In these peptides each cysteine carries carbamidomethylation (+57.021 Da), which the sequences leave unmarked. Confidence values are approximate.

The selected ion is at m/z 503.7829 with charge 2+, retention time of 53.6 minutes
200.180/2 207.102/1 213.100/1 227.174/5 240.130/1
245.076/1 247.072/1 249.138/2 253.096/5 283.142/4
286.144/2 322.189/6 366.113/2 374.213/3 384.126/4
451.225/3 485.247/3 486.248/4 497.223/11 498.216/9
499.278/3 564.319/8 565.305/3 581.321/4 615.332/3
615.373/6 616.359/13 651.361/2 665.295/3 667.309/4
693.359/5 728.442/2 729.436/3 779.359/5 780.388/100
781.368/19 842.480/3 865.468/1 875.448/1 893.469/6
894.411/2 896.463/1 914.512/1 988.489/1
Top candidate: LISEIEFR (prob. 85%) / LLSEIEFR (prob. 15%)
These differ only by I and L, which have the same mass.
Modified residues: none | Chemical formula: C46H75N11O14 | Calculated monoisotopic mass: 1005.5495 Da | Precursor mass error: +1.7 ppm | Matched intensity: 49% | Bond coverage: 6 of 7 | Observed mass: 1005.551 Da
Fragment ions (top candidate): y2 +FR 322.189, y3 +E 451.225, y4 +I 564.319, y5 +E 693.359, y6 +S 780.388, y7 +I 893.469, b2 +LI 227.174, y7-18 875.448

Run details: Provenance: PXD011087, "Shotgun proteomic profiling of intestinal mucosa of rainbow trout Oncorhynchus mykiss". The biological source of the sample is Oncorhynchus mykiss. Proteolysis was carried out with trypsin. Instrument = TripleTOF 5600.